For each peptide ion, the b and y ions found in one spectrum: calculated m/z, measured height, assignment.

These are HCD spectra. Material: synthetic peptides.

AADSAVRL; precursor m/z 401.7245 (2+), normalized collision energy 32
- 132.102 → 2 y(1)
- 143.081 → 37 b(2)
- 258.108 → 7 b(3)
- 288.203 → 6 y(2)
- 345.140 → 3 b(4)
- 387.271 → 18 y(3)
- 458.309 → 22 y(4)
- 545.341 → 66 y(5)
- 660.367 → 100 y(6)
- 671.347 → 1 b(7)
- 731.405 → 19 y(7)

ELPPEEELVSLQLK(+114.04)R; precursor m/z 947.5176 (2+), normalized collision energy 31
- 243.134 → 2 b(2)
- 530.341 → 1 y(3)
- 658.399 → 1 y(4)
- 695.325 → 2 b(6)
- 771.484 → 2 y(5)
- 777.928 → 4 y(12)(2+)
- 826.454 → 100 y(13)(2+)
- 858.516 → 7 y(6)
- 957.584 → 4 y(7)
- 1070.668 → 3 y(8)
- 1199.711 → 2 y(9)
- 1328.753 → 2 y(10)
- 1554.849 → 4 y(12)

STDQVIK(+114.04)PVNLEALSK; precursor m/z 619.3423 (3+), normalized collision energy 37
- 147.113 → 26 y(1)
- 189.087 → 36 b(2)
- 234.145 → 46 y(2)
- 304.114 → 11 b(3)
- 347.229 → 21 y(3)
- 418.266 → 40 y(4)
- 432.173 → 36 b(4)
- 485.782 → 9 y(9)(2+)
- 531.241 → 26 b(5)
- 547.309 → 30 y(5)
- 606.851 → 24 y(10)(2+)
- 644.325 → 7 b(6)
- 660.393 → 27 y(6)
- 774.436 → 53 y(7)
- 873.504 → 20 y(8)
- 970.557 → 100 y(9)
- 1212.695 → 11 y(10)

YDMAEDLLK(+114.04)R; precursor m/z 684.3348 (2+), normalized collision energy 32
- 175.119 → 42 y(1)
- 279.098 → 79 b(2)
- 410.138 → 19 b(3)
- 417.257 → 26 y(2)
- 530.341 → 46 y(3)
- 643.425 → 40 y(4)
- 758.452 → 77 y(5)
- 887.495 → 100 y(6)
- 958.532 → 98 y(7)
- 1089.572 → 38 y(8)
- 1204.599 → 19 y(9)

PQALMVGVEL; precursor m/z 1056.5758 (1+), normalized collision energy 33
- 226.119 → 52 b(2)
- 261.145 → 2 y(2)
- 297.156 → 100 b(3)
- 410.240 → 80 b(4)
- 516.303 → 1 y(5)
- 541.280 → 43 b(5)
- 640.349 → 13 b(6)
- 697.370 → 10 b(7)
- 796.439 → 4 b(8)
- 925.481 → 2 b(9)

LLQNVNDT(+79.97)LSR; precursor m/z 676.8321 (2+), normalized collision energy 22
- 175.119 → 12 y(1)
- 227.175 → 27 b(2)
- 262.151 → 15 y(2)
- 355.234 → 38 b(3)
- 375.235 → 11 y(3)
- 469.277 → 9 b(4)
- 556.249 → 10 y(4)
- 563.748 → 100 y(9)(2+)
- 568.345 → 31 b(5)
- 620.290 → 38 y(10)(2+)
- 785.319 → 74 y(6)
- 884.387 → 26 y(7)
- 998.430 → 72 y(8)
- 1126.489 → 17 y(9)

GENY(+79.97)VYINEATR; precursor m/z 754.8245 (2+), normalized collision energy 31
- 175.119 → 7 y(1)
- 187.071 → 9 b(2)
- 276.167 → 5 y(2)
- 301.114 → 11 b(3)
- 347.204 → 8 y(3)
- 476.246 → 8 y(4)
- 544.144 → 35 b(4)
- 590.289 → 43 y(5)
- 643.212 → 9 b(5)
- 661.792 → 4 y(10)(2+)
- 703.373 → 42 y(6)
- 806.276 → 3 b(6)
- 866.437 → 100 y(7)
- 919.360 → 1 b(7)
- 965.505 → 48 y(8)
- 1208.535 → 12 y(9)
- 1322.578 → 5 y(10)

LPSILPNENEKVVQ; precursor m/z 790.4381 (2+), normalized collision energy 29
- 147.076 → 24 y(1)
- 211.144 → 18 b(2)
- 246.145 → 24 y(2)
- 298.176 → 73 b(3)
- 345.213 → 2 y(3)
- 411.260 → 100 b(4)
- 473.308 → 9 y(4)
- 524.344 → 48 b(5)
- 528.770 → 14 y(9)(2+)
- 585.312 → 5 y(10)(2+)
- 618.335 → 2 b(11)(2+)
- 621.397 → 1 b(6)
- 667.869 → 29 b(12)(2+)
- 716.394 → 5 y(6)
- 717.404 → 14 b(13)(2+)
- 733.896 → 17 y(13)(2+)
- 735.440 → 1 b(7)
- 845.436 → 2 y(7)
- 864.483 → 3 b(8)
- 959.479 → 3 y(8)
- 978.525 → 2 b(9)
- 1056.532 → 91 y(9)
- 1107.568 → 10 b(10)
- 1169.616 → 19 y(10)
- 1235.663 → 5 b(11)
- 1282.700 → 3 y(11)
- 1334.731 → 7 b(12)
- 1369.732 → 9 y(12)
- 1433.800 → 4 b(13)
- 1466.785 → 1 y(13)

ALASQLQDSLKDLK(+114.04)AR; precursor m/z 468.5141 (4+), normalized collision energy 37
- 175.119 → 16 y(1)
- 185.128 → 50 b(2)
- 246.156 → 21 y(2)
- 256.166 → 17 b(3)
- 343.198 → 6 b(4)
- 422.754 → 24 y(6)(2+)
- 471.256 → 14 b(5)
- 479.296 → 7 y(7)(2+)
- 488.294 → 26 y(3)
- 522.812 → 18 y(8)(2+)
- 580.325 → 26 y(9)(2+)
- 584.340 → 5 b(6)
- 601.378 → 56 y(4)
- 635.836 → 41 b(12)(2+)
- 644.354 → 15 y(10)(2+)
- 700.896 → 22 y(11)(2+)
- 716.405 → 100 y(5)
- 764.926 → 2 y(12)(2+)
- 808.442 → 6 y(13)(2+)
- 844.500 → 61 y(6)
- 957.584 → 13 y(7)
- 1044.616 → 13 y(8)
- 1159.643 → 18 y(9)
- 1287.702 → 5 y(10)

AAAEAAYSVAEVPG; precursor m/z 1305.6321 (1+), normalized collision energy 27
- 343.161 → 35 b(4)
- 414.198 → 30 b(5)
- 485.235 → 92 b(6)
- 648.299 → 100 b(7)
- 735.331 → 52 b(8)
- 834.399 → 66 b(9)
- 905.436 → 88 b(10)
- 1034.479 → 91 b(11)